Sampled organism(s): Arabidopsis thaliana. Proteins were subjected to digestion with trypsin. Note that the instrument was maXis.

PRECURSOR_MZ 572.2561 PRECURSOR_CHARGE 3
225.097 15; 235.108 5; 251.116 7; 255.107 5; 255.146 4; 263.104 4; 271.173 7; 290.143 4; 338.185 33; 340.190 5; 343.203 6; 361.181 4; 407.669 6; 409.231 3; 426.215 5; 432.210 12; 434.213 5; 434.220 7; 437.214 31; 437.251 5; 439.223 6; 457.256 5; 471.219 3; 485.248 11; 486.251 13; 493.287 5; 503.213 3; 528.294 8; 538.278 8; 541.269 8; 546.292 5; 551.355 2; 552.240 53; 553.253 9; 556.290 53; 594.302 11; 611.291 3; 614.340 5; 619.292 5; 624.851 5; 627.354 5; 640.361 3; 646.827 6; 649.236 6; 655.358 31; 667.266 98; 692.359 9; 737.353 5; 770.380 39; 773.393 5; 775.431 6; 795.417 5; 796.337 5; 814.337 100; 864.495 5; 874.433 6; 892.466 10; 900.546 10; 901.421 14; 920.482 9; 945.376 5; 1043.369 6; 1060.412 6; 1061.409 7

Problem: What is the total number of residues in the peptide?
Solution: 14 residues in total.

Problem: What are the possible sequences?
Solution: SHIFAVN(+0.98)MFDDFDR
How sure: 0.99

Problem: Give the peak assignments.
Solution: 290.143 y2 +DR | 437.214 y3 +F | 552.240 y4 +D | 667.266 y5 +D | 814.337 y6 +F | 407.669 y6++ | 945.376 y7 +M | 1060.412 y8 +N(+0.98) | 225.097 b2 +SH | 338.185 b3 +I | 485.248 b4 +F | 556.290 b5 +A | 655.358 b6 +V | 770.380 b7 +N(+0.98) | 901.421 b8 +M | 1043.369 y8-NH3 | 538.278 b5-H2O | 457.256 a4 | 528.294 a5 | 235.108 internal-FD-CO | 263.104 internal-FD | 1061.409 y8 isotope